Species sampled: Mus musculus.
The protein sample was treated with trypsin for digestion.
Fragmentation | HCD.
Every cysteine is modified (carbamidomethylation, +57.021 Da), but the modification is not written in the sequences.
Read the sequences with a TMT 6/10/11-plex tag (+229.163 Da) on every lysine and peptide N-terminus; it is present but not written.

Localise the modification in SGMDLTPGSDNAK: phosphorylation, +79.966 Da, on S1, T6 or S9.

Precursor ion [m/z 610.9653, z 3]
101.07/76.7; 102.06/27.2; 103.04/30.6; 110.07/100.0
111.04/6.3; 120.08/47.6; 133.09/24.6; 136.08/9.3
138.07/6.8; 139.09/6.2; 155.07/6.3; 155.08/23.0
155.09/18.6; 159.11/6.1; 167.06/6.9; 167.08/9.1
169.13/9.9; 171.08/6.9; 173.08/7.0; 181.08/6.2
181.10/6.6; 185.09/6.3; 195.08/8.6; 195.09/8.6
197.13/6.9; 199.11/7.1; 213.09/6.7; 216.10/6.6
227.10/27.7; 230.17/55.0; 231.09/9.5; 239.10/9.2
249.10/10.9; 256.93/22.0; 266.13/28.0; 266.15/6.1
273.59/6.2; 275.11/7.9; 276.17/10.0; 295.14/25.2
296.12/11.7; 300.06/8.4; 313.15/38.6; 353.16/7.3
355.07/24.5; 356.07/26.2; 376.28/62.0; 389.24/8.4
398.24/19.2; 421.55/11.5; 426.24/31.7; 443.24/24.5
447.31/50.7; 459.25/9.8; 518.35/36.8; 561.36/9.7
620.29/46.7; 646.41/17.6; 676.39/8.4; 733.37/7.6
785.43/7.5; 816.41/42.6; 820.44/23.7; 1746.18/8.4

Assigned site T6: SGMDLT(ph)PGSDNAK. y7 2+ at 459.25 and y6 at 820.44 can be matched with the modification on T6, but not with it on S9. Placement on T6 fits b4 at 620.29 and b5 at 733.37; placement on S1 does not.

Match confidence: 99%
Annotation: y1 = 376.28; y2 = 447.31; y3 = 561.36; y4 = 676.39; y6 = 820.44; y7 2+ = 459.25; b4 = 620.29; b5 = 733.37; b6-H3PO4 = 816.41; cleaved tag = 230.17